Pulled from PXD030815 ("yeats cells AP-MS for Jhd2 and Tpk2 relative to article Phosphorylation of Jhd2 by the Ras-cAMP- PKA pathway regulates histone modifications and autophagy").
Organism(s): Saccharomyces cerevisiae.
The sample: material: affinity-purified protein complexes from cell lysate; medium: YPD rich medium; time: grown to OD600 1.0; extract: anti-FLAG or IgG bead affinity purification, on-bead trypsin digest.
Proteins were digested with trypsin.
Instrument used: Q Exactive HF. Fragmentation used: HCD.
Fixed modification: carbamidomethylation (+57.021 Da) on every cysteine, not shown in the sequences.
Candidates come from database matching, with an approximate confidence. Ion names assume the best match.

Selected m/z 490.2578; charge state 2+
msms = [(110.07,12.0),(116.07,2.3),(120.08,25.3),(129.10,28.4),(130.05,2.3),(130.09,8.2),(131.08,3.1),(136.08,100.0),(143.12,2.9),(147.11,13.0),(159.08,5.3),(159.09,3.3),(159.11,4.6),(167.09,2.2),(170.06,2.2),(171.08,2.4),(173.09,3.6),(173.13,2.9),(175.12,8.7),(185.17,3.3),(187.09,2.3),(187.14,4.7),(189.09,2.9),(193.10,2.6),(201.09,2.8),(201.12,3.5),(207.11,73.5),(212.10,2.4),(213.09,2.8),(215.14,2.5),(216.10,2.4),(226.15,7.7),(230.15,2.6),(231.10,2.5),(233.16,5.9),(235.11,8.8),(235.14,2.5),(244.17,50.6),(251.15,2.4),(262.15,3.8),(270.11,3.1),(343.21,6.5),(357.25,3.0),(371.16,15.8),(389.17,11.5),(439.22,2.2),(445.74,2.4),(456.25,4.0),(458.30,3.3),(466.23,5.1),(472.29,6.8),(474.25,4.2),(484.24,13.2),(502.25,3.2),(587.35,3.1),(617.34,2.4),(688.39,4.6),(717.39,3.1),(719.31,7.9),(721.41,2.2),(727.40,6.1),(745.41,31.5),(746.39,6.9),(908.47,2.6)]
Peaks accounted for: 129.10 y1-H2O | 130.09 y1-NH3 | 131.08 internal-GT-CO | 136.08 imm. Y | 147.11 y1 | 159.08 internal-GT | 187.14 internal-TI-CO | 207.11 a2 | 213.09 internal-TE-H2O | 215.14 internal-TI | 226.15 y2-H2O | 231.10 internal-TE | 235.11 b2 | 244.17 y2 | 357.25 y3 | 389.17 internal-GTET | 445.74 y8-H2O 2+ | 458.30 y4 | 587.35 y5 | 688.39 y6 | 727.40 y7-H2O | 745.41 y7 | 908.47 y8
Possible peptides:
1) AYGTETIPK [0.99]
Modifications: none | Calculated mass: 978.5022 Da | Intensity explained: 65% | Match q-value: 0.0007 | Protein's organism: Saccharomyces cerevisiae | Neutral mass: 978.501 Da